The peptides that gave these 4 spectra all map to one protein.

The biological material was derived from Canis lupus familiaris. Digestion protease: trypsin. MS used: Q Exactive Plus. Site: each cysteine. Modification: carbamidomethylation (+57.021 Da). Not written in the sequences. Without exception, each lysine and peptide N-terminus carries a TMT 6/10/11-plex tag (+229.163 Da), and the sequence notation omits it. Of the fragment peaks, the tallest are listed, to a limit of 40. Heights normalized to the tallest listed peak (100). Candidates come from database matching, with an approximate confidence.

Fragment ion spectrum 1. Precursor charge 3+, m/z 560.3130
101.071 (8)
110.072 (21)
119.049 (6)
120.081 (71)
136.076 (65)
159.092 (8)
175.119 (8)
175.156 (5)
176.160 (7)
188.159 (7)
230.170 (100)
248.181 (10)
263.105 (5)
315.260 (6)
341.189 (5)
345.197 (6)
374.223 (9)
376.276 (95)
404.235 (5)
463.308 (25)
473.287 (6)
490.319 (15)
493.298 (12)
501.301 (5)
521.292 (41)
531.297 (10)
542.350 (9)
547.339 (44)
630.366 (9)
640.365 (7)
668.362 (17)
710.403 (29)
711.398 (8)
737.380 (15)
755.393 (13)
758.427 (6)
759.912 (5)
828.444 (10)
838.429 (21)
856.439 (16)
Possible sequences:
1) SGFFSTIYGNK (prob. 99%)
What each peak is:
  376.276 y1+
  490.319 y2+
  547.339 y3+
  710.403 y4+
  374.223 b2+
  521.292 b3+
  668.362 b4+
  755.393 b5+
  856.439 b6+
  473.287 y2-NH3+
  737.380 b5-H2O+
  838.429 b6-H2O+
  493.298 a3+
  640.365 a4+
  828.444 a6+
  120.081 F immonium
  136.076 Y immonium
  230.170 whole tag

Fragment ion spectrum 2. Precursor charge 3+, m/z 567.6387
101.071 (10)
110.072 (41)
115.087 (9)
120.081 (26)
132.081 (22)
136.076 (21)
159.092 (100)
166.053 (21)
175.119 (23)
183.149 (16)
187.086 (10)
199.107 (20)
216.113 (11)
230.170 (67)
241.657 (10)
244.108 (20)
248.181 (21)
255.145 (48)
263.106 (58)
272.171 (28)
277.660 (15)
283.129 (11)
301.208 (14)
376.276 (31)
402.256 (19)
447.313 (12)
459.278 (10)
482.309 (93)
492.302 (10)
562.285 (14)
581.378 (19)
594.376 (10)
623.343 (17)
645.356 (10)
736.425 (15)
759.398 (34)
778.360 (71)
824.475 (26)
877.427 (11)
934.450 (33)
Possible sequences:
1) ATCTDVGWVPLPR (prob. 99%)
What each peak is:
  175.119 y1+
  272.171 y2+
  482.309 y4+
  241.657 y4++
  581.378 y5+
  824.475 y7+
  301.208 b1+
  402.256 b2+
  562.285 b3+
  778.360 b5+
  877.427 b6+
  934.450 b7+
  255.145 y2-NH3+
  216.113 int(GW-CO)
  244.108 int(GW)
  159.092 W immonium
  230.170 whole tag

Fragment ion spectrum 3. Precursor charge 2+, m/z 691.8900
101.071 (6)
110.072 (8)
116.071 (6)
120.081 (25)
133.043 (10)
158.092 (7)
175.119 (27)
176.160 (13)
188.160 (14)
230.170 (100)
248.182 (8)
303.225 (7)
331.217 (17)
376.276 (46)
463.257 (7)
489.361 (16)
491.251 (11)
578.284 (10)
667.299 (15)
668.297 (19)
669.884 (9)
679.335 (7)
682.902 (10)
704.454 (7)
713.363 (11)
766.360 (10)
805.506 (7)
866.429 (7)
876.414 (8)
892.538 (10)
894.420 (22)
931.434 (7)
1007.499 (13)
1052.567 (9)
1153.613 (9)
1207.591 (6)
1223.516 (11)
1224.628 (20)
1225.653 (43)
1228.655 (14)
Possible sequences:
1) TCSTSQIK (prob. 99%)
What each peak is:
  376.276 y1+
  489.361 y2+
  704.454 y4+
  805.506 y5+
  892.538 y6+
  1052.567 y7+
  331.217 b1+
  491.251 b2+
  578.284 b3+
  679.335 b4+
  766.360 b5+
  894.420 b6+
  1007.499 b7+
  876.414 b6-H2O+
  303.225 a1+
  463.257 a2+
  866.429 a6+
  101.071 Q immonium
  133.043 C(cam) immonium
  230.170 whole tag

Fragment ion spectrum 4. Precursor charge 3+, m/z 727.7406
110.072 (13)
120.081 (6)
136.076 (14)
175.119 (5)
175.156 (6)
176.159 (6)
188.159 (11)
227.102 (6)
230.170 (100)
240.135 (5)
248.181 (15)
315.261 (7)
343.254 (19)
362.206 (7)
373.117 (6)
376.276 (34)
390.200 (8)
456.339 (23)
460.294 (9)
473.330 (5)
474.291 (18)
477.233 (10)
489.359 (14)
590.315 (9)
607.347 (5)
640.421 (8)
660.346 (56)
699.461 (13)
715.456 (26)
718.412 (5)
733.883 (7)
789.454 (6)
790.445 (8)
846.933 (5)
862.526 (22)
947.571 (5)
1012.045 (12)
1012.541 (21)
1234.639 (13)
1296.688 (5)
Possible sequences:
1) CSLKPCDFPEIK (prob. 99%)
What each peak is:
  376.276 y1+
  489.359 y2+
  715.456 y4+
  862.526 y5+
  1234.639 y8+
  390.200 b1+
  477.233 b2+
  590.315 b3+
  947.571 b4+
  474.291 b4++
  660.346 b7++
  733.883 b8++
  846.933 b10++
  362.206 a1+
  227.102 int(PE)
  373.117 int(PCD)
  120.081 F immonium
  230.170 whole tag

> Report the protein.
Complement factor H (CFH, A0A8C0S2A6).

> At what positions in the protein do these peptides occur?
SGFFSTIYGNK (296-306), ATCTDVGWVPLPR (307-319), CSLKPCDFPEIK (320-331), TCSTSQIK (444-451).

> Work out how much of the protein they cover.
Out of 1233 residues, 44; that is 4%.